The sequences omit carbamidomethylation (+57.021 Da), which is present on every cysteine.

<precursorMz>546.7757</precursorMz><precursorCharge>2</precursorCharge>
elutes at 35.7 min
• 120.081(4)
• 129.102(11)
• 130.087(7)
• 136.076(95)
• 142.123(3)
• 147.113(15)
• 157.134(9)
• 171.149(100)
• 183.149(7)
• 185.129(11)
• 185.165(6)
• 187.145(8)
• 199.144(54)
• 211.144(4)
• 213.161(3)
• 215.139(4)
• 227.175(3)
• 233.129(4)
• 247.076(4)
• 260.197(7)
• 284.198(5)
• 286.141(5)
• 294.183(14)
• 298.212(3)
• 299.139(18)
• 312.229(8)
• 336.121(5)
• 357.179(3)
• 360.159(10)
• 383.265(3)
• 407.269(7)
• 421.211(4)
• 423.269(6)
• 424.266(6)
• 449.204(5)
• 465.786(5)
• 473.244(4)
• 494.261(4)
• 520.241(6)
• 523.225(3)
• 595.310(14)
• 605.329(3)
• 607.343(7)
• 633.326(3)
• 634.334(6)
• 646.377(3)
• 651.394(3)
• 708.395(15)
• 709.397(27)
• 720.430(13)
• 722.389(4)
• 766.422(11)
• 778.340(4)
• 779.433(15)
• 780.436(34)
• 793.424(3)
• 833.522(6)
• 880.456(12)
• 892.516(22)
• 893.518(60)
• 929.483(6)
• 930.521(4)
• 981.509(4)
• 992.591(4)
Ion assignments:
y1 +K	147.113
y2 +F	294.183
y3 +I	407.269
y5 +ML	651.394
y6 +D	766.422
y7 +Y	929.483
y1-H2O	129.102
y1-NH3	130.087
a2	299.139
internal DML	360.159
internal DMLI	473.244
internal YDML	523.225
imm. F	120.081
imm. Y	136.076
Peptide candidates:
1) YYDMLIFK (prob. 99%)
Mods: none
Molecular formula: C54H77N9O13S
Observed mass: 1091.537 Da
Apparently also in the isolation window: VVLALGDYLK [z=2] - b2 199.144, y2 260.197, b3 312.229, b4 383.265, y5 595.310, y6 708.395, y7 779.433, y8 892.516

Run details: Recorded for this sample: organism: Plasmodium falciparum; strain: NF54; extract: streptavidin pull-down of biotinylated proteins; method: nanoLC-MS/MS Orbitrap Exploris 480 DDA positive mode. Proteins were proteolysed with trypsin. Note that fragmentation was by HCD.